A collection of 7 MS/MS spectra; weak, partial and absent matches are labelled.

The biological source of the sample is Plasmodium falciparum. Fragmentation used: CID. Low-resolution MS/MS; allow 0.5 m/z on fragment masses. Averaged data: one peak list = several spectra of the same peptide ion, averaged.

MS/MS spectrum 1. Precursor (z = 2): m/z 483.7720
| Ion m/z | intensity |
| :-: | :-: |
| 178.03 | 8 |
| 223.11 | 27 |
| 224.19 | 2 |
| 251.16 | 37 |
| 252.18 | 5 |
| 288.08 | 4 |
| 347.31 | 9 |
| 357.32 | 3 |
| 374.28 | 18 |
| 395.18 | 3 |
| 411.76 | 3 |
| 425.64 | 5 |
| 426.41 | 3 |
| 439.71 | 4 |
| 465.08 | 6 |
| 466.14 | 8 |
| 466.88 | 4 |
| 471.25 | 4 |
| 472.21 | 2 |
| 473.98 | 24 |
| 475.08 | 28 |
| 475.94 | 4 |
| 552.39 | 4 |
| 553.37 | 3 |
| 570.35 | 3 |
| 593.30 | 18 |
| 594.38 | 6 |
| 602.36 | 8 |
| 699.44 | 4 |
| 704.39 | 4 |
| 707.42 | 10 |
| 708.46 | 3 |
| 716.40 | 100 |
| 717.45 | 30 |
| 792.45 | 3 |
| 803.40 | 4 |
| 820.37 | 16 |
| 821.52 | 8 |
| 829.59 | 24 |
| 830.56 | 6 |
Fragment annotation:
- 716.40: y6
- 251.16: b2
- 717.45: y6 isotope
- 475.08: prec-H2O++
- 223.11: a2
- 829.59: y7
- 374.28: y3
- 593.30: b5
- 820.37: b7
- 707.42: b6
- 347.31: b3-H2O
- 821.52: b7 isotope
- 602.36: y5
- 830.56: y7 isotope
- 594.38: b5 isotope
- 803.40: b7-NH3
- 699.44: y6-NH3
- 471.25: y4-H2O
- 708.46: b6 isotope
- 357.32: y3-NH3
- 792.45: a7
Ranking:
  HINIDNIK (0.99)
Theoretical neutral mass: 965.5294 Da; Intensity explained: 78%

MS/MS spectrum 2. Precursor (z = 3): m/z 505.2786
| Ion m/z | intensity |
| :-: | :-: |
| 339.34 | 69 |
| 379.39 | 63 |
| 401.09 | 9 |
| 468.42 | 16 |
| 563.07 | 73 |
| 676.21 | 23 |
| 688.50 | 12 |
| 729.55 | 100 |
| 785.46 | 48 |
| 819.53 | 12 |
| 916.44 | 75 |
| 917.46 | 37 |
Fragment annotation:
- 729.55: y6
- 916.44: b7
- 563.07: y10-H3PO4++
- 785.46: b6
- 917.46: b7 isotope
- 676.21: y11++
- 468.42: y4-NH3
Ranking:
  YKNS(ph)LVMIPLKK (0.85)
  Y(ph)KNSLVMIPLKK (0.05)
The doubt is over which residue is modified.
Theoretical neutral mass: 1512.8139 Da; Intensity explained: 69%

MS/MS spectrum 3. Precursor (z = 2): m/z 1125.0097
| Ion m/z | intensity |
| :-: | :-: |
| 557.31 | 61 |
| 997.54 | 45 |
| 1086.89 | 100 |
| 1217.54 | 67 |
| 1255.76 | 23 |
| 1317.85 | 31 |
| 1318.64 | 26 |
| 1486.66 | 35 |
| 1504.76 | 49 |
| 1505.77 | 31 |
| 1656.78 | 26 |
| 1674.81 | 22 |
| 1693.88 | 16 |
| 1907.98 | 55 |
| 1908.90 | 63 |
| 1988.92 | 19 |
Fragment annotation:
- 1217.54: b11
- 1908.90: b19-H3PO4 isotope
- 557.31: y5
- 1907.98: b19-H3PO4
- 1504.76: b14
- 1486.66: b14-H2O
- 1317.85: y12
- 1505.77: b14 isotope
- 1318.64: b12
- 1674.81: b16-H2O
- 1988.92: b19-NH3
Ranking:
  GVLEGGHS(ph)DWVTSVSTPTDPK (0.85)
Theoretical neutral mass: 2248.0049 Da; Intensity explained: 69%

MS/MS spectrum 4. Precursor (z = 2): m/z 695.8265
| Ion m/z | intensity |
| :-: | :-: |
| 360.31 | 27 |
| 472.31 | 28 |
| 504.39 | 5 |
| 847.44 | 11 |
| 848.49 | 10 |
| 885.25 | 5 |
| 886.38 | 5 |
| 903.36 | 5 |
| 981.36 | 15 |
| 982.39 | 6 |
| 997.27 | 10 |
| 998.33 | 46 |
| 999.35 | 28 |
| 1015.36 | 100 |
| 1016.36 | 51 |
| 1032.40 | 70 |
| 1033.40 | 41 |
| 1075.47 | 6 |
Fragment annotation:
- 1015.36: b9-NH3
- 1032.40: b9
- 1016.36: b9-NH3 isotope
- 1033.40: b9 isotope
- 472.31: y4
- 847.44: y7
- 1075.47: y9
Ranking:
  SNNNNFNNIPSR (0.90)
Theoretical neutral mass: 1389.6385 Da; Intensity explained: 65%

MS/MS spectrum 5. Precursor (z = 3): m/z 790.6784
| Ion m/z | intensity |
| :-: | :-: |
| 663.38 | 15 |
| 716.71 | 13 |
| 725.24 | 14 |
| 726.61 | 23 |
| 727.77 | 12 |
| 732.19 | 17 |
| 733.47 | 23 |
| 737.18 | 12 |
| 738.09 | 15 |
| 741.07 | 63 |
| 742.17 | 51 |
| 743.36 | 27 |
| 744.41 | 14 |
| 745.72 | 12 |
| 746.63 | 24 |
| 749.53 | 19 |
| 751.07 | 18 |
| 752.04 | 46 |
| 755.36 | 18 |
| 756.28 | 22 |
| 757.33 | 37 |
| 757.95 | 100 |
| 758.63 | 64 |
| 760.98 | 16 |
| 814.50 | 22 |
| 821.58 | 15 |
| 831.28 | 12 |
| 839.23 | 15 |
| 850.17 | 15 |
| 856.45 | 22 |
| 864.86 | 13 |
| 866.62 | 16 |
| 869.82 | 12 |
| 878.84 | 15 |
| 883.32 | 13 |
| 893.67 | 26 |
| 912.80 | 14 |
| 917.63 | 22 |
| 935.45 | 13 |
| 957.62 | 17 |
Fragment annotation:
- 741.07: b13++
- 893.67: y16++
- 856.45: b8
- 814.50: y14++
- 957.62: y17++
- 850.17: y15++
- 663.38: y6
Ranking:
  NDNIQSAINNS(ph)NDNLDSISNK (0.80)

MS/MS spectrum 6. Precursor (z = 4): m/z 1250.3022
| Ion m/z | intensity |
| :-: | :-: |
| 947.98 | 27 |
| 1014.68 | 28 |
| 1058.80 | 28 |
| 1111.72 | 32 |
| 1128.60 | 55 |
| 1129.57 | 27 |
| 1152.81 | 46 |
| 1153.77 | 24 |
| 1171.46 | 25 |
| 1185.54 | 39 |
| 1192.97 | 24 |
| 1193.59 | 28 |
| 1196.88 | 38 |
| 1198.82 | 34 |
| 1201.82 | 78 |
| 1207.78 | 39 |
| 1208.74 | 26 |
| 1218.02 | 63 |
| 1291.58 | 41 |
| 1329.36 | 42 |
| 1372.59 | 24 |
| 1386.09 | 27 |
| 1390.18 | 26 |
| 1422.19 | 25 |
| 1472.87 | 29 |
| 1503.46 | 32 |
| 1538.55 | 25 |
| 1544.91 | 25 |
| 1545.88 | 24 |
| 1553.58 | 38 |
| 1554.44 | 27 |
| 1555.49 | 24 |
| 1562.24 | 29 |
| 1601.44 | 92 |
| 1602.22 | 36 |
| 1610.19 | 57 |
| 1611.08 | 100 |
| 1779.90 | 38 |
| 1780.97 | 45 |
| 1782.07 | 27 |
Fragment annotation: -
Ranking: unidentified

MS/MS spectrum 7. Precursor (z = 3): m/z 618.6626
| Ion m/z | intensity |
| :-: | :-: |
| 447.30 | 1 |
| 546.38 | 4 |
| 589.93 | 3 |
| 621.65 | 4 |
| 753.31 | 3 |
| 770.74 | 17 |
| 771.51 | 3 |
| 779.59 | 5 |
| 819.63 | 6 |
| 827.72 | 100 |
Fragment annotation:
- 827.72: y14++
- 770.74: y13++
- 621.65: y11-H3PO4++
- 589.93: y15+++
Ranking:
  SINSIVTNKINS(ph)LDKK (0.25)
  SINSIVT(ph)NKINSLDKK (0.20)
  SINS(ph)IVTNKINSLDKK (0.10)
The doubt is over which residue is modified.